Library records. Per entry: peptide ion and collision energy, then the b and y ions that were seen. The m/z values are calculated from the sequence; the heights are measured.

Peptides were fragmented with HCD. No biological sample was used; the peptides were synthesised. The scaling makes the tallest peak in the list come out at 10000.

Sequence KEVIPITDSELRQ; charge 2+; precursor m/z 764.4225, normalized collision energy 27
147.076 / 492 y(1)
258.145 / 1207 b(2)
303.178 / 119 y(2)
357.213 / 1199 b(3)
416.262 / 401 y(3)
470.297 / 4368 b(4)
529.777 / 460 y(9)^2
586.320 / 349 y(10)^2
632.336 / 709 y(5)
680.434 / 202 b(6)
691.388 / 214 b(12)^2
747.363 / 314 y(6)
848.411 / 473 y(7)
896.509 / 212 b(8)
961.495 / 277 y(8)
1058.548 / 10000 y(9)
1112.583 / 123 b(10)
1171.632 / 898 y(10)
1270.700 / 693 y(11)
1399.743 / 375 y(12)

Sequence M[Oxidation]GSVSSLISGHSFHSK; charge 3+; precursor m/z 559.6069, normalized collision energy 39
147.113 / 1481 y(1)
205.064 / 7817 b(2)
234.145 / 4651 y(2)
292.096 / 1741 b(3)
371.204 / 3884 y(3)
371.685 / 1309 y(6)^2
400.196 / 889 y(7)^2
443.712 / 2427 y(8)^2
500.254 / 2123 y(9)^2
518.272 / 2224 y(4)
556.796 / 696 y(10)^2
565.229 / 150 b(6)
580.274 / 118 b(12)^2
600.312 / 722 y(11)^2
605.304 / 4512 y(5)
643.828 / 1127 y(12)^2
678.313 / 156 b(7)
693.362 / 277 y(13)^2
736.878 / 106 y(14)^2
742.363 / 2061 y(6)
765.389 / 108 y(15)^2
799.385 / 3289 y(7)
886.417 / 10000 y(8)
999.501 / 3320 y(9)
1112.585 / 668 y(10)
1199.617 / 483 y(11)
1286.649 / 676 y(12)

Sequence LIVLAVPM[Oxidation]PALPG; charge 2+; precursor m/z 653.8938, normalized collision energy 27
173.092 / 10000 y(2)
227.175 / 1212 b(2)
286.176 / 689 y(3)
326.244 / 1022 b(3)
439.328 / 420 b(4)
454.266 / 554 y(5)
510.365 / 1561 b(5)
609.433 / 1665 b(6)
698.354 / 1173 y(7)
706.486 / 60 b(7)
797.423 / 341 y(8)
853.522 / 624 b(8)
868.460 / 72 y(9)
950.574 / 52 b(9)
981.544 / 47 y(10)
1021.611 / 547 b(10)
1080.612 / 35 y(11)
1134.696 / 775 b(11)

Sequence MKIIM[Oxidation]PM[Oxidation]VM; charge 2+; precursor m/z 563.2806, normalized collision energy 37
150.058 / 7886 y(1)
249.127 / 3218 y(2)
260.143 / 4546 b(2)
317.177 / 5410 b(5)^2
365.703 / 2913 b(6)^2
373.227 / 5498 b(3)
396.162 / 1163 y(3)
486.311 / 2847 b(4)
493.215 / 8633 y(4)
633.346 / 10000 b(5)
877.434 / 2891 b(7)